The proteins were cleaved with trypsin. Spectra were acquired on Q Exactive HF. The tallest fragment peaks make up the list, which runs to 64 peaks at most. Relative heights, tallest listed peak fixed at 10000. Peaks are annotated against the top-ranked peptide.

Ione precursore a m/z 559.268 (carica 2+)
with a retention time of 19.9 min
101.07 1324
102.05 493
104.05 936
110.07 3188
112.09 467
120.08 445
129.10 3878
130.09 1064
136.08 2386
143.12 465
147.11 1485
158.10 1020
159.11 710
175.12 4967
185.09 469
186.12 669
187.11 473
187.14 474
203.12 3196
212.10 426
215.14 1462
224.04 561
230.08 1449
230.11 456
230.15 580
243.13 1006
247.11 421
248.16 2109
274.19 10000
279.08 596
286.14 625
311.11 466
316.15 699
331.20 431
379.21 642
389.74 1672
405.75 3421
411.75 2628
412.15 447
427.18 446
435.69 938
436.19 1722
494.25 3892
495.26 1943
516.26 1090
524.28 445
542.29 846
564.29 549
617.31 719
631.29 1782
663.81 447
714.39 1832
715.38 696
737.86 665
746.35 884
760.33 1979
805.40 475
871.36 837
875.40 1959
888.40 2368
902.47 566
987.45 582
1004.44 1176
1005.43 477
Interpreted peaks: imm(E) = 102.05; imm(H) = 110.07; imm(R-NH3) = 112.09; imm(F) = 120.08; y1 = 175.12; a2 = 215.14; b2 = 243.13; y3 = 379.21; y4 = 516.26; y5 = 617.31; y7 = 875.40; y8 = 1004.44
Ranked matches:
- IEEETHGFR (prob. 99%)
Molecular formula: C48H72N14O17 | Calculated mass: 1116.5200 Da | Share of listed intensity explained: 20% | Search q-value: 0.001 | Precursor neutral mass: 1116.521 Da | Order not shown by the fragments: G7-F8